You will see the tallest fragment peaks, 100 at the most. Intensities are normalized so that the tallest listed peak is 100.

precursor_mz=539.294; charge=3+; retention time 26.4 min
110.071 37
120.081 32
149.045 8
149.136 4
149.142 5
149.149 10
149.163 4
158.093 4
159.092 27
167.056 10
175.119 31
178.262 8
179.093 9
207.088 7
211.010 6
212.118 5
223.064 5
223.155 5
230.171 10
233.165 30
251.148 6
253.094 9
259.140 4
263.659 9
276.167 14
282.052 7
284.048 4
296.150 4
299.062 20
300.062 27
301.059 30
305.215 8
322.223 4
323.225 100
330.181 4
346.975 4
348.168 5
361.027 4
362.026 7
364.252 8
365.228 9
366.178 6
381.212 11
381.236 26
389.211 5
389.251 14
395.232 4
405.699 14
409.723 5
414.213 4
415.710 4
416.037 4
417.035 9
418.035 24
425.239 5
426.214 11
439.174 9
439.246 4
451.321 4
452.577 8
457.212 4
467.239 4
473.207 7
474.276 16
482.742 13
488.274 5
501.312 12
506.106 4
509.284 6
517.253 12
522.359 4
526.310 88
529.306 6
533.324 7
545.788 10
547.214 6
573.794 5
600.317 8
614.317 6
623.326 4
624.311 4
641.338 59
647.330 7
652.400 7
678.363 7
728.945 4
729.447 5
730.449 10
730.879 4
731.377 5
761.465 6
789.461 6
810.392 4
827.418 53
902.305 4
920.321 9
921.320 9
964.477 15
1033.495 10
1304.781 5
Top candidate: [TMTpro]-FLSHWDHITR 99%
Modified residues: a TMTpro tag on the N-terminus | Chemical formula: C69[13C]7H111N19[15N]2O18 | Calculated mass: 1614.8592 Da | Backbone bonds with an ion: 7 of 9
Matched peaks:
175.12 → y1
276.17 → y2
389.25 → y3
526.31 → y4
263.66 → y4++
641.34 → y5
827.42 → y6
414.21 → y6++
964.48 → y7
482.74 → y7++
652.40 → b3
789.46 → b4
395.23 → b4++
488.27 → b5++
545.79 → b6++
614.32 → b7++
158.09 → y1-NH3
259.14 → y2-NH3
509.28 → y4-NH3
623.33 → y5-H2O
624.31 → y5-NH3
810.39 → y6-NH3
405.70 → y6-NH3++
1033.50 → y8-H2O
517.25 → y8-H2O++
573.79 → y9-H2O++
761.47 → a4
223.16 → internal HI-CO
251.15 → internal HI
253.09 → internal DH
366.18 → internal DHI
439.17 → internal HWD
110.07 → imm H
120.08 → imm F
159.09 → imm W
305.22 → tag ion

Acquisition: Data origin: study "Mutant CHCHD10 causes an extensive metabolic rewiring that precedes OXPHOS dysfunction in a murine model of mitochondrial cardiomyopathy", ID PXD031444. The origin of the sample is Mus musculus. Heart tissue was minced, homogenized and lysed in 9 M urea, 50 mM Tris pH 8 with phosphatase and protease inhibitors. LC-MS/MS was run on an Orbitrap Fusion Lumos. The sample was digested using trypsin. The instrument was Orbitrap Fusion Lumos, and the fragmentation method was HCD.